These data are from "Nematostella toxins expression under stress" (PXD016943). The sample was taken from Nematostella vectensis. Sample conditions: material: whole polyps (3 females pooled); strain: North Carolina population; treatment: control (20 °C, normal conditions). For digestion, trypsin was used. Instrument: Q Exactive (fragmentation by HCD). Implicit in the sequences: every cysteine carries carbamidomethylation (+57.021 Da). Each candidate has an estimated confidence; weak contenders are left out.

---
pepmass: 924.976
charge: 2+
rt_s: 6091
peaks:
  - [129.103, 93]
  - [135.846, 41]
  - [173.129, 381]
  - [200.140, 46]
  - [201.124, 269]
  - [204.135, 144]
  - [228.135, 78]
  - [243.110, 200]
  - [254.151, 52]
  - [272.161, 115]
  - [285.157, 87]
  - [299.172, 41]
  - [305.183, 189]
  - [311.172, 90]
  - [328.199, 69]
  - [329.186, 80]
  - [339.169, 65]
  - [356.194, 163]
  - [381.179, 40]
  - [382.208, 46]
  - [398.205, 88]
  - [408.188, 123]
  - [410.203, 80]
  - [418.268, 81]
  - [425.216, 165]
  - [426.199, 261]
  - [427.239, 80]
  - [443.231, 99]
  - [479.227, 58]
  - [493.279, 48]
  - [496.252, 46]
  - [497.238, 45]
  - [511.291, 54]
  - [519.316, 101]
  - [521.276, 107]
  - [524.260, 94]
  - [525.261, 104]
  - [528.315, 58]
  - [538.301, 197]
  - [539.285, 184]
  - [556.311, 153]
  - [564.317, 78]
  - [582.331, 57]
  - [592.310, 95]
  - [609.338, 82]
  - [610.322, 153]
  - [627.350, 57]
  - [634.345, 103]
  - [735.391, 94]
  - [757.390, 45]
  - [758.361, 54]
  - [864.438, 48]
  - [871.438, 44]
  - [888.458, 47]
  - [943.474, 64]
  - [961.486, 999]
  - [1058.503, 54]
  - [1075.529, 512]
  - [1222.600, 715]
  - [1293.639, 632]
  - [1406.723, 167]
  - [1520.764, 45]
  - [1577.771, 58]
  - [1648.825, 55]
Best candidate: SIAGNLAFNPETDTLTGK 0.99
Formula: C80H129N21O29
Calculated monoisotopic mass: 1847.9265 Da
Explained intensity: 83%
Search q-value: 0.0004
Neutral mass: 1847.937 Da
Specificity: one end was not made by the enzyme
Order taken from the database: S1-I2, G17-K18
Ions assigned: 204.135 y2; 305.183 y3; 418.268 y4; 519.316 y5; 634.345 y6; 735.391 y7; 864.438 y8; 961.486 y9; 1075.529 y10; 1222.600 y11; 1293.639 y12; 1406.723 y13; 1520.764 y14; 1648.825 y16; 201.124 b2; 272.161 b3; 329.186 b4; 443.231 b5; 556.311 b6; 627.350 b7; 888.458 b9; 129.103 y1-H2O; 943.474 y9-H2O; 1058.503 y10-NH3; 254.151 b3-H2O; 311.172 b4-H2O; 425.216 b5-H2O; 426.199 b5-NH3; 538.301 b6-H2O; 539.285 b6-NH3; 609.338 b7-H2O; 610.322 b7-NH3; 757.390 b8-NH3; 871.438 b9-NH3; 173.129 a2; 528.315 a6; 200.140 NL-CO internal; 228.135 NL internal; 243.110 AGN internal; 285.157 GNL internal; 299.172 NLA internal; 356.194 IAGN internal